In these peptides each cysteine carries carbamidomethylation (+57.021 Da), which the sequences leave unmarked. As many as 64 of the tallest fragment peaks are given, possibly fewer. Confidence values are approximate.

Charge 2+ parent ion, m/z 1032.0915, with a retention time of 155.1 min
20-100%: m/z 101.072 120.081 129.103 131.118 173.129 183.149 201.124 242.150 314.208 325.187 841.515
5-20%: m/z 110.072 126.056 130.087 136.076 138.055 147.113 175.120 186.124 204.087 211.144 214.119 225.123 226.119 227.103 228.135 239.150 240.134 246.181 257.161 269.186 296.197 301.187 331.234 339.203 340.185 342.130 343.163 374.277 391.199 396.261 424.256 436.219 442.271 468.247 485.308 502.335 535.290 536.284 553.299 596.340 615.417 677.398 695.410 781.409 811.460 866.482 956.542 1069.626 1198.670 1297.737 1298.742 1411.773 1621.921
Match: SLLQPLNVEIDPEIQKVK
Probability: 0.99
PTMs: none; Formula: C93H159N23O29; Calculated mass: 2062.1674 Da; Precursor mass error: +0.5 ppm; Cleavages seen: 14 of 17; Protein match: Keratin, type II cytoskeletal 1 (KRT1, P04264); Species: Homo sapiens; Neutral mass: 2062.168 Da; Residues the ladder does not order: S1-L2, P5-L6, P12-E13
Ion assignments:
imm Q: 101.072
y(1)-H2O+: 129.103
y(1)-NH3+: 130.087
y(1)+: 147.113
a(2)+: 173.129
int PL-CO: 183.149
int NV-CO: 186.124
b(2)+: 201.124
int PL: 211.144
int NV: 214.119
int QP: 226.119
int PE: 227.103
int LN: 228.135
int LQ: 242.150
y(2)+: 246.181
int QK: 257.161
b(3)-H2O+: 296.197
b(3)+: 314.208
int PLN: 325.187
int LQP: 339.203
int PEI: 340.185
int DPE: 342.130
int NVE: 343.163
y(3)+: 374.277
b(4)-H2O+: 424.256
b(4)+: 442.271
int PEIQ: 468.247
y(4)-NH3+: 485.308
y(4)+: 502.335
int PLNVE: 553.299
int PEIQK: 596.340
y(5)+: 615.417
int PEIQKV: 695.410
y(14)++: 811.460
y(7)+: 841.515
y(15)-H2O++: 866.482
y(8)+: 956.542
y(9)+: 1069.626
y(10)+: 1198.670
y(11)+: 1297.737
y(11)+ 13C: 1298.742
y(12)+: 1411.773
y(14)+: 1621.921

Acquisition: Material from Homo sapiens was analysed. Sample conditions: material: peripheral blood mononuclear cells; treatment: inflammatory stimulation plus dexamethasone; extract: cytoplasmic proteins. Fragmented using HCD.